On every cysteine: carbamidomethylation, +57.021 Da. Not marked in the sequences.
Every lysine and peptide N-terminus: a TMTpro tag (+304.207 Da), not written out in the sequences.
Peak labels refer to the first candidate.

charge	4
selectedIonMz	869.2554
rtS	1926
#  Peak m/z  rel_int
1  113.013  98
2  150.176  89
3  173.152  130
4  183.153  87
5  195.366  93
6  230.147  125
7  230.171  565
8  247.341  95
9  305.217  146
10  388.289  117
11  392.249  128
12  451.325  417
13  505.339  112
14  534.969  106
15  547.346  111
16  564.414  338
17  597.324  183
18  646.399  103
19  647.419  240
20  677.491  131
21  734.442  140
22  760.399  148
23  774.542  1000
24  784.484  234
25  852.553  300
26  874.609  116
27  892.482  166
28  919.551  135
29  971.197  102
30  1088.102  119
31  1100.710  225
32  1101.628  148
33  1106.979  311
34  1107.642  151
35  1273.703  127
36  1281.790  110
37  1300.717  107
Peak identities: [(451.325, "y1+ +K"), (564.414, "y2+ +L"), (677.491, "y3+ +L"), (774.542, "y4+ +P"), (1100.710, "y7+ +PTQ"), (392.249, "b1+ +S"), (505.339, "b2+ +I"), (734.442, "b4+ +TQ"), (1281.790, "b6+ +KD"), (892.482, "b10++"), (1088.102, "y14-H2O++"), (305.217, "whole tag")]
Top hit: SITQKDEEEDGKTPTQPLLK
Chance of being right: 0.99
Elemental formula: C128[13C]28H261N29[15N]8O49 | Mass error: +4.4 ppm | Intensity explained: 43% | Bonds covered: 10 of 19 | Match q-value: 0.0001 | Protein match: Solute carrier family 12 member 2 (Slc12a2, P55012) | Measured neutral mass: 3472.992 Da | Stretches of unproven order: T3-Q4, K5-D6, E7-D10, G11-T13, P14-Q16

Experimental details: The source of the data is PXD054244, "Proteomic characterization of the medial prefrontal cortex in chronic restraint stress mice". The specimen is from Mus musculus. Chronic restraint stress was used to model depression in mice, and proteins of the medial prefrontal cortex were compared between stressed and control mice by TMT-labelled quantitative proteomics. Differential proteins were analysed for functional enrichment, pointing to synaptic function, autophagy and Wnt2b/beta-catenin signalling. Sample conditions: material: medial prefrontal cortex. Digestion of the proteins employed trypsin. Instrument used: Orbitrap Fusion Lumos.